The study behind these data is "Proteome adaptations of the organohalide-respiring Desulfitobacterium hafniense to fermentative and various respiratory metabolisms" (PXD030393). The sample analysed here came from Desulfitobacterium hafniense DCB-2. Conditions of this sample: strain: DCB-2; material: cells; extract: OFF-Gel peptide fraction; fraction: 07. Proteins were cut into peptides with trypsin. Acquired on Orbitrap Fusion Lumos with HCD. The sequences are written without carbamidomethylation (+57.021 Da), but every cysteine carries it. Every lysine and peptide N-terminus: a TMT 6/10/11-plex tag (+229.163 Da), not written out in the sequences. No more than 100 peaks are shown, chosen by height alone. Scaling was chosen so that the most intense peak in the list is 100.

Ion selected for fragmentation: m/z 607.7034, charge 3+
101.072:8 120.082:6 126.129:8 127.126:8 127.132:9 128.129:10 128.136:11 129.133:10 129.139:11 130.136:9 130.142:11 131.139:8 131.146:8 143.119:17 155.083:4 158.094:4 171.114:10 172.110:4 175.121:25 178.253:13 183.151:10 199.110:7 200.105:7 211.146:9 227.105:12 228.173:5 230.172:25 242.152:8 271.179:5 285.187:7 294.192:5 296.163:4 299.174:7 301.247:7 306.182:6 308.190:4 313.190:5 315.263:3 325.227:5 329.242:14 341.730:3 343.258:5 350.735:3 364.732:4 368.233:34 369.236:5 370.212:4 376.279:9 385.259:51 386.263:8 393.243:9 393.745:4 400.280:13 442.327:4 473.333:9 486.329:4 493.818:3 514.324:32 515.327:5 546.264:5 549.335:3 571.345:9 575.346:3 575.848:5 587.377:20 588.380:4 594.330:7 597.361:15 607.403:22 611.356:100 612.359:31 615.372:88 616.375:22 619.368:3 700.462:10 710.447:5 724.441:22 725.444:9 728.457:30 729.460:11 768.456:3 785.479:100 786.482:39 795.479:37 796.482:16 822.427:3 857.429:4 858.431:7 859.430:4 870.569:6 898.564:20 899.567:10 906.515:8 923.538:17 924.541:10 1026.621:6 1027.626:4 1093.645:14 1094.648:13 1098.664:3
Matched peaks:
Q immonium	101.072
tag reporter	126.129
tag reporter	127.126
tag reporter	127.132
tag reporter	128.129
tag reporter	128.136
tag reporter	129.133
tag reporter	129.139
tag reporter	130.136
tag reporter	130.142
tag reporter	131.139
tag reporter	131.146
internal-IG-CO	143.119
y_1-NH3+	158.094
internal-IG	171.114
internal-QA-CO	172.110
y_1+	175.121
internal-LP-CO	183.151
internal-PE-CO	199.110
internal-QA	200.105
internal-LP	211.146
internal-PE	227.105
whole tag	230.172
internal-LQ	242.152
y_2-NH3+	271.179
internal-GLQ	299.174
a_1+	301.247
y_5++	306.182
internal-LQA	313.190
b_1+	329.242
y_3-NH3+	368.233
y_3-NH3+ M+1	369.236
internal-GLQA	370.212
y_3+	385.259
y_3+ M+1	386.263
b_2+	400.280
a_3+	486.329
b_3+	514.324
b_3+ M+1	515.327
a_4+	587.377
a_4+ M+1	588.380
y_5-NH3+	594.330
b_4-H2O+	597.361
y_5+	611.356
y_5+ M+1	612.359
b_4+	615.372
b_4+ M+1	616.375
a_5+	700.462
b_5-H2O+	710.447
y_6+	724.441
y_6+ M+1	725.444
b_5+	728.457
b_5+ M+1	729.460
b_6-NH3+	768.456
b_6+	785.479
b_6+ M+1	786.482
y_7+	795.479
y_7+ M+1	796.482
a_7+	870.569
b_7+	898.564
b_7+ M+1	899.567
y_8-NH3+	906.515
y_8+	923.538
y_8+ M+1	924.541
b_8+	1026.621
b_8+ M+1	1027.626
y_10+	1093.645
y_10+ M+1	1094.648
Peptide matches:
#1 VANTIGLQALPEPLR [99%]
Mods: only the fixed ones | Formula: C79[13C]4H142N21[15N]O23 | Precursor error: +8.8 ppm | Intensity explained: 86% | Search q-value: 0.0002 | Organism: Desulfitobacterium hafniense | Order taken from the database: P11-E12, P13-L14